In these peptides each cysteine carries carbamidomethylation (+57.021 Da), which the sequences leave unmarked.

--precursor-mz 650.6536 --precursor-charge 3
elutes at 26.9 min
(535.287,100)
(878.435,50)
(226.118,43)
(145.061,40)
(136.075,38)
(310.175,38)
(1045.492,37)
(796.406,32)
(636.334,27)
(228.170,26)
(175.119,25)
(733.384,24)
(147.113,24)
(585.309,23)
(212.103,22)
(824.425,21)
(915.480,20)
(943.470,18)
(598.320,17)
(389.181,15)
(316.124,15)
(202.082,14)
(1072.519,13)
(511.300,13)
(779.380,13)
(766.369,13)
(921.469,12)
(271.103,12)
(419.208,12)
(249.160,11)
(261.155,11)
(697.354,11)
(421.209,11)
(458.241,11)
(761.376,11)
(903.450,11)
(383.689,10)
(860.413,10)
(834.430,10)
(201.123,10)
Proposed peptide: SGGNIRPNFEGGQTPQYK
Probability correct: 99%
Next best: none
Chemical formula: C84H128N26O28
Monoisotopic mass: 1948.9391 Da
Share of listed intensity explained: 66%
Source protein: Large ribosomal subunit protein uL15/eL18 domain-containing protein (PTTT1_LOCUS8584, A0A8J9TFK5)
Location: 42-59
Protein's organism: Phaeodactylum tricornutum
Matched peaks:
(535.287,100) y4
(878.435,50) y8
(226.118,43) int PQ
(145.061,40) b2
(136.075,38) imm Y
(310.175,38) y2
(1045.492,37) none
(796.406,32) b8
(636.334,27) y5
(228.170,26) none
(175.119,25) none
(733.384,24) none
(147.113,24) y1
(585.309,23) b6
(212.103,22) int PN
(824.425,21) none
(915.480,20) a9
(943.470,18) b9
(598.320,17) none
(389.181,15) int PQY
(316.124,15) b4
(202.082,14) b3
(1072.519,13) b10
(511.300,13) none
(779.380,13) b8-NH3
(766.369,13) none
(921.469,12) none
(271.103,12) none
(419.208,12) none
(249.160,11) none
(261.155,11) none
(697.354,11) none
(421.209,11) y3-NH3
(458.241,11) none
(761.376,11) y13^2+
(903.450,11) y16^2+
(383.689,10) none
(860.413,10) none
(834.430,10) none
(201.123,10) none

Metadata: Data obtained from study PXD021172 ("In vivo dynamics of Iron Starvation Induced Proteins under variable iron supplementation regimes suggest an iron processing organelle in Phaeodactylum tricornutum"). The sample analysed here came from Phaeodactylum tricornutum. The sample was digested using trypsin. Acquisition instrument: Q Exactive Plus.